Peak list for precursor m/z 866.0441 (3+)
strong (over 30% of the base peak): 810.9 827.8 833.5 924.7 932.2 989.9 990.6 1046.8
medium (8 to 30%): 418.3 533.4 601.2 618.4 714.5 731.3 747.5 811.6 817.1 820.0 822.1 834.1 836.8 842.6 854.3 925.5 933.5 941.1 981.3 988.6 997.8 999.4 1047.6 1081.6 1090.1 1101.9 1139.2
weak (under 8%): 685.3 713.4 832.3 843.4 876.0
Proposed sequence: VGYGQILEPEQIHDES[Phospho]STDNER
Reliability: uncertain
Next best: VGYGQILEPEQIHDESS[Phospho]TDNER [outside chance]
Measured neutral mass: 2595.110 Da
Assignments (best match):
ion	m/z
y3	418.3
y4	533.4
b6	618.4
b7-H2O	713.4
b7-NH3	714.5
b7	731.3
y13-H2O++	811.6
prec-H3PO4+++	833.5
y16-H3PO4++	941.1
y16++	989.9
y17-H3PO4++	997.8
y8-H2O	999.4
y17++	1046.8
b19++ or y19-H3PO4++	1090.1
y19++	1139.2

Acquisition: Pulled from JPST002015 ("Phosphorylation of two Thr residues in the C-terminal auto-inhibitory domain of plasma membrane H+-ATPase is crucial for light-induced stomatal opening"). The sample under study is from Arabidopsis thaliana. Sample details: material: guard cell protoplasts; extract: phosphopeptides (HAMMOC enrichment). Digestion was done with trypsin. Instrument | LTQ Orbitrap. Low-resolution MS/MS; allow 0.5 m/z on fragment masses.